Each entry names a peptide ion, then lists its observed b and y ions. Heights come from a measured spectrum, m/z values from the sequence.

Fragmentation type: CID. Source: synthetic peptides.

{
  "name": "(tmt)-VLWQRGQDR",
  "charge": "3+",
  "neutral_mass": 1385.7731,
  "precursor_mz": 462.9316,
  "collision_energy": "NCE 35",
  "mz": [606.838,442.323,175.119,473.236,475.226,456.784,628.402,329.239,529.778,756.461,316.167,418.204,549.325,290.146,380.196,485.295],
  "relInt": [100,30,15,11,11,10,9,5,4,3,2,2,2,1,1,1],
  "label": ["b8++","b2","y1","y7++","y4","b5++","b3","b1","y8++","b4","y5++","y3","b7++","y2","y6++","b6++"]
}

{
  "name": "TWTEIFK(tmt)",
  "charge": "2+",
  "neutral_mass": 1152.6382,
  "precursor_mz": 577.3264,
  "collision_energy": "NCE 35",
  "mz": [523.344,866.518,376.276,631.309,636.428,288.134,778.377,518.225,765.471,433.763,389.182,526.803],
  "relInt": [100,43,39,39,25,18,18,15,14,5,3,1],
  "label": ["y2","y5","y1","b5","y3","b2","b6","b4","y4","y5++","b3","y6++"]
}

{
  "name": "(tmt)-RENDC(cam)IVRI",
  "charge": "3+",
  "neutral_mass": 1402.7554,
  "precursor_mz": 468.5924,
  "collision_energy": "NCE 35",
  "mz": [372.696,660.386,558.787,387.271,452.711,509.253,500.355,315.182],
  "relInt": [100,42,33,25,25,25,17,8],
  "label": ["b4++","y5","b7++","y3","b5++","b6++","y4","b3++"]
}

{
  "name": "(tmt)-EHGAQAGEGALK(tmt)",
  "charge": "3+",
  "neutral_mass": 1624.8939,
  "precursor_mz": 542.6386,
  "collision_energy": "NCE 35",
  "mz": [569.278,376.276,489.360,505.249,617.418,412.217,625.820,440.727,560.397,803.482,496.272,624.330,746.461,752.389,248.639,437.763,501.793,874.520,312.669,823.426,277.150,359.213,402.245,553.293,634.351,880.447,245.184,565.822],
  "relInt": [100,79,53,53,47,36,31,21,20,14,10,9,9,7,4,4,4,4,3,3,2,2,2,2,2,2,1,1],
  "label": ["b10++","y1","y2","b8++","y4","b6++","b11++","b7++","y3","y6","b2","b4","y5","b5","b2++","y7++","y8++","y7","b4++","b6","b3++","b1","y6++","b3","y11++","b7","y2++","y10++"]
}

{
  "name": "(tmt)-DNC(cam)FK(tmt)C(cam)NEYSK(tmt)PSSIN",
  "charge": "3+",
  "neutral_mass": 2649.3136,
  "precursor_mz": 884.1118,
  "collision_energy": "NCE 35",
  "mz": [764.369,1067.537,699.339,1203.095,845.392,1153.569,1124.615,562.811,345.197,961.552,517.262,642.318,766.339,888.908,1096.548,942.998,1016.532,1123.597,1253.657,1527.731,459.240,619.271,874.520,1116.063,1159.579,1367.700,1526.713,1689.776,1776.809],
  "relInt": [100,81,31,28,27,24,21,15,13,13,12,10,9,7,6,4,4,4,4,4,3,3,3,3,3,3,3,1,1],
  "label": ["y11++","b11++","b7++","b14++","b9++","y15++","y8","y8++","b1","y7","y5","b6++","b4","b10++","y14++","y12++","y13++","b5","y9","y11","b2","b3","y6","b12++","b13++","y10","b8","b9","b10"]
}

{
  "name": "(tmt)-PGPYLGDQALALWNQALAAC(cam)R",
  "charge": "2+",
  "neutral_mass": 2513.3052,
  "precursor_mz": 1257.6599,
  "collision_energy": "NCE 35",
  "mz": [929.493,1585.827,1089.526,1425.794,1202.610,1312.710,1757.875,1128.589,1273.647,644.361,757.445,1057.552,1386.731,729.388,903.447,1241.673,1457.768,814.466,1611.873,789.404,1870.959,1725.916,661.345,1700.854,1853.975,477.224,1066.041,384.244,590.308,1925.012,1094.552,406.187,935.983,850.930,879.441,1017.515],
  "relInt": [100,67,31,29,26,26,26,24,22,20,19,18,18,17,17,14,14,10,10,8,8,7,6,6,6,5,5,4,4,4,3,2,2,1,1,1],
  "label": ["b7","y14","y9","b12","y10","b11","y16","b9","y11","b4","b5","b8","y12","y13++","y8","b10","y13","b6","b13","y7","y17","b14","y6","y15","b15","y4","y19++","b2","y5","b16","y20++","y3","y17++","y15++","y16++","y18++"]
}

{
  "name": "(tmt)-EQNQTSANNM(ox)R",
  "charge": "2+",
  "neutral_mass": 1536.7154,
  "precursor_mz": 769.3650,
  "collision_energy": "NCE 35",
  "mz": [729.373,359.213,830.421,917.453,988.490,1179.517,487.271,601.314,708.309,1102.533,1216.576,1051.458,809.357,937.416,469.211,550.240,621.277,1363.611,526.233],
  "relInt": [100,21,20,18,14,14,12,12,12,12,12,8,6,6,5,5,5,5,3],
  "label": ["b4","b1","b5","b6","b7","y10","b2","b3","y6","b8","b9","y9","y7","y8","y8++","y4","y5","b10","y9++"]
}

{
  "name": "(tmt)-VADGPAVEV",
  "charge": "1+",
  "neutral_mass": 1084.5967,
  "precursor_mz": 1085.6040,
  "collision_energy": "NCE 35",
  "mz": [515.303,839.482,968.525,740.414,572.324,400.276,329.239,514.287,669.377,757.373,417.234,571.309],
  "relInt": [100,58,50,22,11,7,3,3,3,3,1,1],
  "label": ["b3","b7","b8","b6","b4","b2","b1","y5","b5","y8","y4","y6"]
}

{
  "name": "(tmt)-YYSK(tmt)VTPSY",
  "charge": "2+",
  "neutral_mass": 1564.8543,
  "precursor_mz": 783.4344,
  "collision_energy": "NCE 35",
  "mz": [600.855,692.897,550.331,500.797,1200.703,587.321,1099.655,1173.635,366.166,393.234,1010.572,556.297,467.214,1000.587,643.329,649.381,923.540,269.113],
  "relInt": [100,37,31,26,25,22,14,13,12,10,9,8,6,6,3,3,3,2],
  "label": ["b6++","b8++","b5++","b4++","b6","y8++","b5","y8","y3","b1","y7","b2","y4","b4","b3","b7++","y6","y2"]
}

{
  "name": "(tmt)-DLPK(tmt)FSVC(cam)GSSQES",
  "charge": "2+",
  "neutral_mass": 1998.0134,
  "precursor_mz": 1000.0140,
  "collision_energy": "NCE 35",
  "mz": [947.493,882.971,775.426,345.197,818.942,703.399,827.919,1541.747,458.281,731.910,912.592,1245.761,1059.660,1654.831,623.384,754.267,1146.692,940.368,1549.845,853.336,1087.436,1405.791,1444.694,1636.877,722.851,771.377,1462.813],
  "relInt": [100,50,22,21,17,15,14,13,11,11,11,11,9,9,8,6,6,3,3,2,2,2,2,2,1,1,1],
  "label": ["b13++","b12++","b10++","b1","b11++","b8++","y13++","y12","b2","b9++","b4","b7","b5","y13","b7++","y7","b6","y9","b10","y8","y10","b8","y11","b11","y11++","y12++","b9"]
}

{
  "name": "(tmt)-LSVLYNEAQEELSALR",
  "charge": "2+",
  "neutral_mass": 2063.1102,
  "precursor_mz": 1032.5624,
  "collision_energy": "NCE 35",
  "mz": [1422.686,642.439,1259.623,1535.770,529.355,430.286,1721.870,805.502,1016.537,688.399,1048.588,919.545,559.356,1119.625,1145.580,1376.726,343.254,1247.683,1505.769,1634.838,945.500,817.441,1618.853,1890.006,1705.885,446.272,630.315,1776.922],
  "relInt": [100,83,77,74,66,54,54,49,46,43,40,34,29,29,29,26,23,23,23,23,17,14,11,11,9,6,3,3],
  "label": ["y12","b4","y11","y13","b3","b2","y15","b5","y9","y6","b7","b6","y5","b8","y10","b10","b1","b9","b11","y14","y8","y7","b12","b15","b13","y4","y11++","b14"]
}

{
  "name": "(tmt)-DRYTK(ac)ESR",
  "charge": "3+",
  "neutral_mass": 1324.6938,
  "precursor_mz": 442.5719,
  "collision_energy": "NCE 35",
  "mz": [532.782,262.151,576.298,491.259,468.261,391.194,345.197,561.299,175.119,251.153,413.209,662.347,383.208,765.409,825.410,281.153,331.677],
  "relInt": [100,38,15,12,10,9,6,6,5,4,3,3,2,2,2,1,1],
  "label": ["b6++","y2","b7++","y7++","b5++","y3","b1","y4","y1","b2++","y6++","y5","b4++","b4","y6","y4++","y5++"]
}